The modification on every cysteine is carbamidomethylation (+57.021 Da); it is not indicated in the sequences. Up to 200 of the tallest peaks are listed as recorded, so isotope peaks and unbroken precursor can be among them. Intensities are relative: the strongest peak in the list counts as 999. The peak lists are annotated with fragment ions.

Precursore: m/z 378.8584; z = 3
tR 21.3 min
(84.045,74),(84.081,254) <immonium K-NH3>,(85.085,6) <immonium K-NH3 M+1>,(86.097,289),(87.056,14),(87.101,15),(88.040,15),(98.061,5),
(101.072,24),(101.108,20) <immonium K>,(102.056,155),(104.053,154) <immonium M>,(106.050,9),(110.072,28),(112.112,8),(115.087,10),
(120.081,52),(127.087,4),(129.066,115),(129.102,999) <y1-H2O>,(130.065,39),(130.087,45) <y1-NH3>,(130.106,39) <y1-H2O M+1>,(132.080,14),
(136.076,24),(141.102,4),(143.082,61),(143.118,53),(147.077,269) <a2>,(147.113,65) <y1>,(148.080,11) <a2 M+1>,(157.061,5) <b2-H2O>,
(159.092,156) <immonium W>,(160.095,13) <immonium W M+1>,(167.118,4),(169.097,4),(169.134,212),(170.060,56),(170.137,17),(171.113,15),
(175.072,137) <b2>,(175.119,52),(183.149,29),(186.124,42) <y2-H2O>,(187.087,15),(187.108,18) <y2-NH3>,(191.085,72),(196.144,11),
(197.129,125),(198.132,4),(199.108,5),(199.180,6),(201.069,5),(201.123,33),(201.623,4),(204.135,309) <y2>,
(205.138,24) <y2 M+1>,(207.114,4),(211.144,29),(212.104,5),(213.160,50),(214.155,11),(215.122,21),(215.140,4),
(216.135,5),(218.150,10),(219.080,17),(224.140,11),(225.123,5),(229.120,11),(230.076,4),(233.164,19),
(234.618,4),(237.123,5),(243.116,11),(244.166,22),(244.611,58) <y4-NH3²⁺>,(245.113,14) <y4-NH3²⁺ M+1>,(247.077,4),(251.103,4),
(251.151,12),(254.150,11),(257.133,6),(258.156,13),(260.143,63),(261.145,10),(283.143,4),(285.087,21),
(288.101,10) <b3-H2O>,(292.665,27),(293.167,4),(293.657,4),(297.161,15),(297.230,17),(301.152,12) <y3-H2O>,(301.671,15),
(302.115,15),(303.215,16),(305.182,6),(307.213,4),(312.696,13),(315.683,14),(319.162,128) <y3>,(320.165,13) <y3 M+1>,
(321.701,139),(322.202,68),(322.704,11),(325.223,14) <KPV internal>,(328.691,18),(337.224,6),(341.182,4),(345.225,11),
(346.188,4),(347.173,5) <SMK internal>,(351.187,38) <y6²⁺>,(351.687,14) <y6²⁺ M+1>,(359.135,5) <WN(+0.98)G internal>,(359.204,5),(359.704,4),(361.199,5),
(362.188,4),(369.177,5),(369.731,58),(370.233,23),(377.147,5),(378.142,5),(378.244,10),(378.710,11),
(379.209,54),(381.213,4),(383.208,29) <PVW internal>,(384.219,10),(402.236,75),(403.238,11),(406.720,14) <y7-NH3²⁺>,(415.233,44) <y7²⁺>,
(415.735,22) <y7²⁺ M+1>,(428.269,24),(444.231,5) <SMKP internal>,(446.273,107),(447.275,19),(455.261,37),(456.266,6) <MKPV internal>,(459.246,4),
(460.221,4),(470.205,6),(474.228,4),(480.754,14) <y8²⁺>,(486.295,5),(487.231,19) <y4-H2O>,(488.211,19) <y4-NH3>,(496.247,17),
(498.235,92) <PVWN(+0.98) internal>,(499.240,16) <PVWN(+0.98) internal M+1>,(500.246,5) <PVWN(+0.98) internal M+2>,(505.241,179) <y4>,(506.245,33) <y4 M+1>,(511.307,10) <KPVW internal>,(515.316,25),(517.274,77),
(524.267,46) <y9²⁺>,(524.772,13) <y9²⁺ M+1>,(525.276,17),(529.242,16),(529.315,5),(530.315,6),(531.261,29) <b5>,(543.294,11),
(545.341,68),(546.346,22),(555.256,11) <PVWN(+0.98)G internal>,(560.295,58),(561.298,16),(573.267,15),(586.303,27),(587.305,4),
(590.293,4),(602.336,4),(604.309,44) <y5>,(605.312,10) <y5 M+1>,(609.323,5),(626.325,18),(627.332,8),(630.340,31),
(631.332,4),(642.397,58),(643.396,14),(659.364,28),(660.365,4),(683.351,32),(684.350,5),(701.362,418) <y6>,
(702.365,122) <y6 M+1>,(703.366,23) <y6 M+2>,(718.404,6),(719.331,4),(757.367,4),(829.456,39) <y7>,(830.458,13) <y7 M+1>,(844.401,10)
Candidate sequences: {"SSMKPVWN(+0.98)GK": "near certain"}
PTMs: deamidation on N8
Theoretical neutral mass: 1133.5539 Da
Precursor mass error: -0.5 ppm
Matched intensity: 54%
Backbone bonds with an ion: 9 of 9
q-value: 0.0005
Source protein: Acetyltransferase component of pyruvate dehydrogenase complex (aceF, A0A6L9JLF1)
Stretches of unproven order: none

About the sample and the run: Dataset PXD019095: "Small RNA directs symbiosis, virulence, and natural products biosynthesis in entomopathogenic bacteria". The sample under study is from Photorhabdus laumondii. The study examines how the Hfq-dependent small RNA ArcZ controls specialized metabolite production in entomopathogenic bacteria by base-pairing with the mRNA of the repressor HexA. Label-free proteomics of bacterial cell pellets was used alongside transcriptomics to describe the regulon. Protein cleavage by trypsin. The peptides were measured on Q Exactive.